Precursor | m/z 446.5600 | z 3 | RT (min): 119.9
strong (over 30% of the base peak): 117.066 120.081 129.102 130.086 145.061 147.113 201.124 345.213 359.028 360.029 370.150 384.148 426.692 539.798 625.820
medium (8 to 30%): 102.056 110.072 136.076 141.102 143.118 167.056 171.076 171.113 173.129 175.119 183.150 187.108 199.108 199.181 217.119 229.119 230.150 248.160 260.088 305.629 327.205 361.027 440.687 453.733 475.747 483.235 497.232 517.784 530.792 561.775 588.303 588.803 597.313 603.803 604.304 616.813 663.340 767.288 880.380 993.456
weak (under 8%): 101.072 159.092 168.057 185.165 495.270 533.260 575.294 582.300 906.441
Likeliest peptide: SKDDSPSYLPTK (confidence 0.98)
Modifications: none | Formula: C58H92N14O22 | Mass error: +5.3 ppm | Bonds covered: 6 of 11 | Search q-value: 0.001 | From protein: HEAT repeat-containing protein 5A (HEATR5A, Q86XA9) | Position in protein: 101-112 | Protein's organism: Homo sapiens | Stretches of unproven order: D3-Y8
What each peak is:
y1-18 129.102
y1-17 130.086
Y immonium 136.076
y1 147.113
b2-17 199.108
y2-18 230.150
y2 248.160
y3-18 327.205
y3 345.213
b8^2+ 440.687
b9^2+ 497.232
y10^2+ 561.775
y11-18^2+ 616.813
y11^2+ 625.820
b8 880.380
b9 993.456

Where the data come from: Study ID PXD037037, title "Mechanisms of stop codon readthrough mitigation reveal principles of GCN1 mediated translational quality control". Organisms in this study: Caenorhabditis elegans and Homo sapiens. Proteins were digested with trypsin. Acquisition details: instrument Q Exactive HF, fragmentation HCD.